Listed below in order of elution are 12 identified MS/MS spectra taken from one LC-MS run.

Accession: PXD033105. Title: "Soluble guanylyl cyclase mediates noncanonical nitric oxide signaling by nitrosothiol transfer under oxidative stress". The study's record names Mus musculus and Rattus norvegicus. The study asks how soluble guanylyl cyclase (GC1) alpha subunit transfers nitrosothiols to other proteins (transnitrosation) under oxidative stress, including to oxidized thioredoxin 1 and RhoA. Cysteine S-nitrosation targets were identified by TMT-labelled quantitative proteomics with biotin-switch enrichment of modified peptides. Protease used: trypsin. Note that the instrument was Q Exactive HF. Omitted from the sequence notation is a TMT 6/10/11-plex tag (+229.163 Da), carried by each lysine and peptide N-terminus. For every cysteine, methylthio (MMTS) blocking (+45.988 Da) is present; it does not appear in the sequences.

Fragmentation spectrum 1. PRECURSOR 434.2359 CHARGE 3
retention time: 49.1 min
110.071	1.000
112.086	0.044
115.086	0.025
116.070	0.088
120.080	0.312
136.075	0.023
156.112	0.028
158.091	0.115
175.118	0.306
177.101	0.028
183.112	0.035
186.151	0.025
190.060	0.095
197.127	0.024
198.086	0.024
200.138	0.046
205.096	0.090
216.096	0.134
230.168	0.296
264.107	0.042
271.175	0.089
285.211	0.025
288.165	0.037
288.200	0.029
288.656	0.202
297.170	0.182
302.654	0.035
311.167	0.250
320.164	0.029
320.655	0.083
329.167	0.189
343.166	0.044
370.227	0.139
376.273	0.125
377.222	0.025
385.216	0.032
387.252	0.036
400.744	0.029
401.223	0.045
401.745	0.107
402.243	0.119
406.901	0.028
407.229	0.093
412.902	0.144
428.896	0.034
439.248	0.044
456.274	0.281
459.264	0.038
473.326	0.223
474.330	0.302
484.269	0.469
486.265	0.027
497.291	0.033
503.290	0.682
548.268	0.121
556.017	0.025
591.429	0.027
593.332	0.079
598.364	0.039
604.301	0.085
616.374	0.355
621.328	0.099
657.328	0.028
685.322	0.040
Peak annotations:
  110.071 H immonium
  112.086 R-NH3 immonium
  158.091 y1-NH3
  175.118 y1
  230.168 whole tag
  271.175 y2-NH3
  288.200 y2
  343.166 b4(2+)
  370.227 b2-CH4SO
  377.222 y6(2+)
  385.216 y3-NH3
  402.243 y3
  412.902 precursor-CH4SO(3+)
  484.269 b3-CH4SO
  486.265 y4-NH3
  503.290 y4
  548.268 b3
  598.364 y5-H2O
  616.374 y5
  621.328 b4-CH4SO
  657.328 a4
  685.322 b4
Peptide call: M[Oxidation]GNHLTNLR
Probability: 99%

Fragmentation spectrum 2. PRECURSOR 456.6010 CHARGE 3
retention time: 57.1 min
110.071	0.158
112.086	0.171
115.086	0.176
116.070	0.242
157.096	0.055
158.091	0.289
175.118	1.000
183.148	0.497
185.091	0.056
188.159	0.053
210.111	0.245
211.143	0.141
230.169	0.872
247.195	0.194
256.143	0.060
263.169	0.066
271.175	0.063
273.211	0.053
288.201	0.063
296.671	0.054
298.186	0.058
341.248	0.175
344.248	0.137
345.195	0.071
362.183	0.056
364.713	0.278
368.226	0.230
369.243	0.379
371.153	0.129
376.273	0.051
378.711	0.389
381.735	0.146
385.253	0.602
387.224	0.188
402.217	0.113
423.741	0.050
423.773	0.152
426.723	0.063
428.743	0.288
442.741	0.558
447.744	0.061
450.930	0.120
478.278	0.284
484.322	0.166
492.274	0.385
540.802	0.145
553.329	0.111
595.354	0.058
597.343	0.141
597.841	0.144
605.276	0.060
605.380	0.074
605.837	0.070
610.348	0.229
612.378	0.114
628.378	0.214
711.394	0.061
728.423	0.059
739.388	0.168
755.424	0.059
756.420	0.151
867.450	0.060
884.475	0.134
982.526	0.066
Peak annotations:
  112.086 R-NH3 immonium
  157.096 internal-PS-CO
  158.091 y1-NH3
  175.118 y1
  183.148 internal-PI-CO
  185.091 internal-PS
  211.143 internal-PI
  230.169 whole tag
  271.175 y2-NH3
  288.201 y2
  368.226 y3-NH3
  371.153 internal-PSGE
  378.711 b5(2+)
  385.253 y3
  442.741 b6(2+)
  450.930 precursor-NH3(3+)
  484.322 y4
  492.274 b7(2+)
  540.802 b8(2+)
  553.329 b3-NH3
  595.354 y5-NH3
  597.343 b9(2+)
  597.841 b9(2+) M+1
  610.348 b4-NH3
  612.378 y5
  728.423 a5
  739.388 b5-NH3
  756.420 b5
  867.450 b6-NH3
  884.475 b6
  982.526 y9
Peptide call: RPSGEQVPIR
Probability: 99%

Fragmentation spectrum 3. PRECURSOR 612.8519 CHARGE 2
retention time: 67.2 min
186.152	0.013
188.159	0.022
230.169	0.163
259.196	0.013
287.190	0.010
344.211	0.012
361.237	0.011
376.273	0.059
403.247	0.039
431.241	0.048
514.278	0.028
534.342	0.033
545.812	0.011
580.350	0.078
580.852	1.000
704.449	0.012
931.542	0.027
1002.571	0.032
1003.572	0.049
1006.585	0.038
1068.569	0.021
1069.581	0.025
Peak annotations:
  230.169 whole tag
  259.196 a1
  287.190 b1
  344.211 b2
  376.273 y1
  403.247 a3
  431.241 b3
  514.278 b4-CH4SO
  534.342 y3
  580.852 precursor-CH4SO(2+)
Peptide call: GGSM[Oxidation]LGTK
Probability: 90%

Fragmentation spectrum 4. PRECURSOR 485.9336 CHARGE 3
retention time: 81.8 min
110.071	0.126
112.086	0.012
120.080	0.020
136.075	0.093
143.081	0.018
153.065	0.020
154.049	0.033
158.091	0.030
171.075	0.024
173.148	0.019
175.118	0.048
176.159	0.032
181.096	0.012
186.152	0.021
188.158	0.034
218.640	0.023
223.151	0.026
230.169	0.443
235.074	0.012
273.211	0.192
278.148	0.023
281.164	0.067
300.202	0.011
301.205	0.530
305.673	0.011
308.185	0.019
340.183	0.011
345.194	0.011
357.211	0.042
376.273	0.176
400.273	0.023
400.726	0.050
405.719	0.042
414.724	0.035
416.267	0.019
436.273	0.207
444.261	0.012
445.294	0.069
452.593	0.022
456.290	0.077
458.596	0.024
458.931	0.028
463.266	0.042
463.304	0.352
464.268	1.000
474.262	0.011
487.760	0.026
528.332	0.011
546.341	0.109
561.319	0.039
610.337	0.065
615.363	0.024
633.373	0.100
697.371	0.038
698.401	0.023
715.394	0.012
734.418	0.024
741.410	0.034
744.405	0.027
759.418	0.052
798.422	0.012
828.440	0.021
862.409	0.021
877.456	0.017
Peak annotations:
  136.075 Y immonium
  223.151 y2-H2O(2+)
  230.169 whole tag
  235.074 internal-SM[Oxidation]
  273.211 a1
  301.205 b1
  305.673 y3(2+)
  340.183 y4-H2O(2+)
  376.273 y1
  436.273 a2
  445.294 y2-H2O
  463.304 y2
  464.268 b2
  487.760 y7-H2O(2+)
  546.341 y3-CH4SO
  561.319 b3
  610.337 y3
  633.373 y4-CH4SO
  697.371 y4
  734.418 y5-CH4SO
  741.410 b5-H2O
  759.418 b5
  798.422 y5
  828.440 b6-H2O
  877.456 y6-H2O
Peptide call: AYPPTSM[Oxidation]SK
Probability: 99%

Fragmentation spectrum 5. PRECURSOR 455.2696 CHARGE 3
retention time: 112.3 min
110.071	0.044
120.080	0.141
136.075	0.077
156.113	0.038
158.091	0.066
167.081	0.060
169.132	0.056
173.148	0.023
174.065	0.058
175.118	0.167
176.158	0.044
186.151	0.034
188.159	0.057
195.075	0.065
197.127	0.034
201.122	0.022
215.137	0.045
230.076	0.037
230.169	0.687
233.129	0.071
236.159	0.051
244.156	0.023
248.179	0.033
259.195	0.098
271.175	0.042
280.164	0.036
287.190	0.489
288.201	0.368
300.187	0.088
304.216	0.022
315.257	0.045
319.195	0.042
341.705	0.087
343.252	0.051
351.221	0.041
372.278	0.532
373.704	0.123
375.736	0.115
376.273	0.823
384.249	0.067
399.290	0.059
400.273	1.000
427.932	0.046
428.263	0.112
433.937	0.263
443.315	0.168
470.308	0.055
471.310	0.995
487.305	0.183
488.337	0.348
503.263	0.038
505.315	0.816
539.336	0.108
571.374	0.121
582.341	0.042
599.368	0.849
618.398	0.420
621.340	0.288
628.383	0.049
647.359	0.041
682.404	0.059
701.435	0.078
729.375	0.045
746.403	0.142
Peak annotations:
  230.169 whole tag
  244.156 y2-H2O(2+)
  259.195 a1
  287.190 b1
  372.278 a2
  376.273 y1
  400.273 b2
  433.937 precursor-CH4SO(3+)
  443.315 a3
  471.310 b3
  487.305 y2-H2O
  505.315 y2
  571.374 a4
  582.341 b4-NH3
  599.368 b4
  618.398 y3
  682.404 precursor(2+)
  701.435 y4-CH4SO
  729.375 b5-NH3
  746.403 b5
Peptide call: GIAQM[Oxidation]LEK
Probability: 99%

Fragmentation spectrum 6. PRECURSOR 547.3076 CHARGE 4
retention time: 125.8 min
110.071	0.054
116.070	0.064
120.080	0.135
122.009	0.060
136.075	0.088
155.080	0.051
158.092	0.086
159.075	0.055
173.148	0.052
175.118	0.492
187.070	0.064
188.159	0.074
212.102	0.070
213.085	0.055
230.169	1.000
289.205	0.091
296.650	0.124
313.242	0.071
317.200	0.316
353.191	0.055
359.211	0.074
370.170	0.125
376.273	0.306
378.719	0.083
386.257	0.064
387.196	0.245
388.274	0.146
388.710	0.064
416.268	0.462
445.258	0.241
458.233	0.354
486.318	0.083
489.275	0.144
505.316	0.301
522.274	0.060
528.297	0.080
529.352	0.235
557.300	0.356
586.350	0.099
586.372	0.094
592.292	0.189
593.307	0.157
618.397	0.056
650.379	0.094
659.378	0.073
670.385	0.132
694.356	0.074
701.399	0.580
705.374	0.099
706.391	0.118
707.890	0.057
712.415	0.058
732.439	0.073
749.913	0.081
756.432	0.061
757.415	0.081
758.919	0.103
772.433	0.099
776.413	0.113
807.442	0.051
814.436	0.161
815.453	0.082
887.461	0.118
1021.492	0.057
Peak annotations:
  158.092 y1-NH3
  159.075 internal-DA-CO
  175.118 y1
  187.070 internal-DA
  213.085 internal-PD
  230.169 whole tag
  289.205 a1
  317.200 b1
  370.170 y3-NH3
  387.196 y3
  388.274 a2
  416.268 b2
  458.233 y4
  486.318 internal-QK
  529.352 b3
  557.300 y5
  586.350 y9(2+)
  586.372 b4
  650.379 y10(2+)
  670.385 y6
  701.399 b5
  706.391 b10-H2O(2+)
  707.890 y11(2+)
  749.913 b11-H2O(2+)
  757.415 y7
  758.919 b11(2+)
  772.433 b6
  814.436 y8
  815.453 b12(2+)
  887.461 b7
Peptide call: SVLGDADQKGSLVAPDR
Probability: 99%
Likely interfering peptide: SQM[Oxidation]LAMNIEK [z=3] - y1 376.273, b2 445.258, y2 505.316, b3 592.292, y3 618.397, b4 705.374, y4 732.439, b5 776.413, b7 1021.492

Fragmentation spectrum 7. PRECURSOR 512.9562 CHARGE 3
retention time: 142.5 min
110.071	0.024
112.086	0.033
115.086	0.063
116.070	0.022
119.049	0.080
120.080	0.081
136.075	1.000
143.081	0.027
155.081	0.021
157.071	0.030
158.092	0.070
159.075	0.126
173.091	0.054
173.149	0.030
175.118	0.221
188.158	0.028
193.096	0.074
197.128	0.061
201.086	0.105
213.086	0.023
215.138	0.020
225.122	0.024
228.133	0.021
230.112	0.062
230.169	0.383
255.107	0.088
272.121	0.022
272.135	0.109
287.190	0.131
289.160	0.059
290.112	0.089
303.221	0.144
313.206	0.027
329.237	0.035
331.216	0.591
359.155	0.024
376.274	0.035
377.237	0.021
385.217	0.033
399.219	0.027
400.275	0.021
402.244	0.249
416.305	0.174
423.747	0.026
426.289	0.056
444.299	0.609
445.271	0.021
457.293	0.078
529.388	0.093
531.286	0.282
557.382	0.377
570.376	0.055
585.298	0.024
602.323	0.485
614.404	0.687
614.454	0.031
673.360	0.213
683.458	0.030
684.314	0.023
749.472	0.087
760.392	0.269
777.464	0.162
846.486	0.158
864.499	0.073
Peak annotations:
  112.086 R-NH3 immonium
  115.086 internal-AA-CO
  136.075 Y immonium
  143.081 internal-AA
  158.092 y1-NH3
  159.075 internal-SA
  173.091 internal-AE-CO
  175.118 y1
  201.086 internal-AE
  228.133 internal-LN
  230.112 internal-SAA
  230.169 whole tag
  272.121 internal-AAE
  272.135 y2-NH3
  289.160 y2
  303.221 a1
  331.216 b1
  359.155 internal-SAAE
  385.217 y3-NH3
  402.244 y3
  416.305 a2
  426.289 b2-H2O
  444.299 b2
  529.388 a3
  531.286 y4
  557.382 b3
  585.298 y5-NH3
  602.323 y5
  614.404 b4
  673.360 y6
  749.472 a5
  760.392 y7
  777.464 b5
  846.486 b6-H2O
  864.499 b6
Peptide call: TLIGYSAAELNR
Probability: 99%

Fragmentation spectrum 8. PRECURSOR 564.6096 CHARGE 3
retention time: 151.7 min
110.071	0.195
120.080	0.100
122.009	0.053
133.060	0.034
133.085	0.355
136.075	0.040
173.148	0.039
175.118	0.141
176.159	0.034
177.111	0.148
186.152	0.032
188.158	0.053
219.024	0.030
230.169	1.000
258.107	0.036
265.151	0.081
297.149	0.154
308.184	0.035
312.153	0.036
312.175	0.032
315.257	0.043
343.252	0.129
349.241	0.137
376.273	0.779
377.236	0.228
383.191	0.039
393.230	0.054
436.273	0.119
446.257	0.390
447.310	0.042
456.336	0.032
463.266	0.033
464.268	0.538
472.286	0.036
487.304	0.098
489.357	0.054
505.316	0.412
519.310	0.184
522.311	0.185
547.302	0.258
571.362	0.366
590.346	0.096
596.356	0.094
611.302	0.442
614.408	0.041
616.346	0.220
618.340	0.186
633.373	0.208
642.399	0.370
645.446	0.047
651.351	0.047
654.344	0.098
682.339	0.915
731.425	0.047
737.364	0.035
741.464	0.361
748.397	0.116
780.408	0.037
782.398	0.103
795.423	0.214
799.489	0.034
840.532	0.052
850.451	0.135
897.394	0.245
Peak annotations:
  120.080 F immonium
  230.169 whole tag
  258.107 internal-QE
  308.184 y3-H2O(2+)
  349.241 a1
  376.273 y1
  377.236 b1
  436.273 a2
  446.257 b2-H2O
  464.268 b2
  487.304 y2-H2O
  505.316 y2
  547.302 b3-CH4SO
  611.302 b3
  616.346 y3-NH3
  618.340 b4-CH4SO
  633.373 y3
  654.344 a4
  682.339 b4
  731.425 b5-CH4SO
  748.397 y4
  795.423 b5
  897.394 y5
Peptide call: FSM[Oxidation]ALCDQEK
Probability: 99%

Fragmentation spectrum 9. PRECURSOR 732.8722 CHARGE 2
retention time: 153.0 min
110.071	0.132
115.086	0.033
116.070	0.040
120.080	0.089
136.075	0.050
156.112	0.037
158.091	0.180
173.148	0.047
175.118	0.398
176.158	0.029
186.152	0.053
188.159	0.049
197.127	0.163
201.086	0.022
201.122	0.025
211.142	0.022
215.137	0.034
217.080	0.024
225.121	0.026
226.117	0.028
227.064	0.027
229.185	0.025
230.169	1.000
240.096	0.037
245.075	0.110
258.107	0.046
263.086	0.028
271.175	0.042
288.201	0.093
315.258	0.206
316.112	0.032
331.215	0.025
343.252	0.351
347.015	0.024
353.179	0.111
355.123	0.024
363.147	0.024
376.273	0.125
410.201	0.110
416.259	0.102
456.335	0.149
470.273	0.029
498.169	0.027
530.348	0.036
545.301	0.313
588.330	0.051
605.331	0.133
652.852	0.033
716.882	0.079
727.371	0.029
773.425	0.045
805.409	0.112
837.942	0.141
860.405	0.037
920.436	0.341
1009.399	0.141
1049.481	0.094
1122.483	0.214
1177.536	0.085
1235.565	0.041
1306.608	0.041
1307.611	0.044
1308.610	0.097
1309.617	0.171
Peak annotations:
  158.091 y1-NH3
  175.118 y1
  201.086 internal-AE
  217.080 internal-ED-CO
  227.064 internal-ED-H2O
  230.169 whole tag
  240.096 internal-EQ-H2O
  245.075 internal-ED
  258.107 internal-EQ
  263.086 internal-LC
  271.175 y2-NH3
  288.201 y2
  315.258 a1
  316.112 internal-AED
  343.252 b1
  416.259 y3
  456.335 b2
  545.301 y4
  605.331 b3
  805.409 b5
  860.405 y7
  920.436 b6
  1009.399 y8
  1049.481 b7
  1122.483 y9
  1177.536 b8
Peptide call: LLCAEDEQIR
Probability: 99%

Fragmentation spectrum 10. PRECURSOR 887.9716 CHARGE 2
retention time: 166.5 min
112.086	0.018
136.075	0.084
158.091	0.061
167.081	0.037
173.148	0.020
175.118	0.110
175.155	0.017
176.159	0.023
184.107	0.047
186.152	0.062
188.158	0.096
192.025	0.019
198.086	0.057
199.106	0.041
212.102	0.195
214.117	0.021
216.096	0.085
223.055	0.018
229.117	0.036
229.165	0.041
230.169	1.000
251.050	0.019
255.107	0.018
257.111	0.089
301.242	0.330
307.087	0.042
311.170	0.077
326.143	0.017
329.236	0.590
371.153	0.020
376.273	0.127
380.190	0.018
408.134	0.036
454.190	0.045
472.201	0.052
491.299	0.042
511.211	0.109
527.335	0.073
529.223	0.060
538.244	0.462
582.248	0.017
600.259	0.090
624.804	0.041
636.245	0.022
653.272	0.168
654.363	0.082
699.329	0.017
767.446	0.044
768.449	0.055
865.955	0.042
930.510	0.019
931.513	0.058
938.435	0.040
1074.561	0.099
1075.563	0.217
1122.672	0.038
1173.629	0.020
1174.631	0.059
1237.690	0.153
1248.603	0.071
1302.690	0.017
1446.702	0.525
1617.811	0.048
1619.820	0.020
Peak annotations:
  112.086 R-NH3 immonium
  158.091 y1-NH3
  175.118 y1
  184.107 internal-PN-CO
  199.106 internal-PT
  212.102 internal-PN
  214.117 internal-NV
  223.055 internal-TC-CO
  229.117 internal-DL
  230.169 whole tag
  251.050 internal-TC
  301.242 a1
  307.087 y2-NH3
  311.170 internal-PNV
  329.236 b1
  408.134 y3-NH3
  527.335 b3
  538.244 y4
  624.804 y11(2+)
  636.245 y5-NH3
  653.272 y5
  938.435 y8
  1122.672 b9
  1237.690 b10
  1248.603 y11
  1446.702 y13
Peptide call: VPTPNVSVVDLTCR
Probability: 90%

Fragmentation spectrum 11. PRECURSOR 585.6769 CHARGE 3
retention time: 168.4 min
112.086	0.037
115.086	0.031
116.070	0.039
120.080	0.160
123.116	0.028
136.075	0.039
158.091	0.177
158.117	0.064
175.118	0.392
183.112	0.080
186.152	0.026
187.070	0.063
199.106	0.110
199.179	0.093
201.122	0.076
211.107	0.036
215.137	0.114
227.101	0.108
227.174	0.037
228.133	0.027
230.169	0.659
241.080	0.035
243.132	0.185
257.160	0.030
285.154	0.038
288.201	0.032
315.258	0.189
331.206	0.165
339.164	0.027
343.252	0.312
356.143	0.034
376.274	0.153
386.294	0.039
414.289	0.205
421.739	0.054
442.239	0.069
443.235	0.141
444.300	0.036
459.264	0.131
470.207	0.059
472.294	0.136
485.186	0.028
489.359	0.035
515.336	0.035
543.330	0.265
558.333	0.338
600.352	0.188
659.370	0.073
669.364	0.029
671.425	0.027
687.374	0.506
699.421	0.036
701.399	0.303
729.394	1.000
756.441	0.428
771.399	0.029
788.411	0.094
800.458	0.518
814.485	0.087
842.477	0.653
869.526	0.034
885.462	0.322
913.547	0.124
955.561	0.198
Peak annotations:
  112.086 R-NH3 immonium
  158.091 y1-NH3
  175.118 y1
  187.070 internal-EG
  199.179 internal-LL-CO
  215.137 internal-EL-CO
  227.174 internal-LL
  228.133 internal-VQ
  230.169 whole tag
  243.132 internal-EL
  257.160 y2-NH3
  285.154 internal-VQG
  315.258 a1
  331.206 y3
  343.252 b1
  386.294 a2
  414.289 b2
  442.239 y4-NH3
  459.264 y4
  515.336 a3
  543.330 b3
  558.333 y5
  600.352 b4
  669.364 y6-H2O
  687.374 y6
  701.399 a5
  729.394 b5
  800.458 y7
  814.485 a6
  842.477 b6
  913.547 y8
  955.561 b7
Peptide call: LAEGELLLEVQGVR
Probability: 99%
Likely interfering peptide: LENLGIPEEELLR [z=3] - y2 288.201, b2 472.294, y5 659.370, b4 699.421, b5 756.441, y6 788.411, b6 869.526, y7 885.462

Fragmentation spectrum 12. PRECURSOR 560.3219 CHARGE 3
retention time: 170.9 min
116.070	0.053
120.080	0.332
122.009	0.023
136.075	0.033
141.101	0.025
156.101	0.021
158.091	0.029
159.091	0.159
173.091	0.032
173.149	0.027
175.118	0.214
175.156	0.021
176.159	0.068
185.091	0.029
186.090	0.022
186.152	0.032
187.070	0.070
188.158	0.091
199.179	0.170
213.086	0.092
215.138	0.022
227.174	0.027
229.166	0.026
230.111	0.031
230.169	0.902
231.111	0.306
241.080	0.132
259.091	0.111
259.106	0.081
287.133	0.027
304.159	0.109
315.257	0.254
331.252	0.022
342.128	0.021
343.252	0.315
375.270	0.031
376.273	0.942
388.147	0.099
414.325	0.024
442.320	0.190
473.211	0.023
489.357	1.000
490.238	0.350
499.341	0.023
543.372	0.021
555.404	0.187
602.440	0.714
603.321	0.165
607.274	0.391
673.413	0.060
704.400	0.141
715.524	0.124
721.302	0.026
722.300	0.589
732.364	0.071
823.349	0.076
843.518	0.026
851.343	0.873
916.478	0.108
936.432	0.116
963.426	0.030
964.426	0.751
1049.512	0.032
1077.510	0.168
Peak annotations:
  199.179 internal-LI-CO
  227.174 internal-LI
  230.169 whole tag
  315.257 a1
  343.252 b1
  376.273 y1
  489.357 y2
  602.440 y3
  607.274 b3
  715.524 y4
  722.300 b4
  823.349 a5
  851.343 b5
  936.432 a6
  964.426 b6
  1049.512 a7
  1077.510 b7
Peptide call: ICDDELILIK
Probability: 99%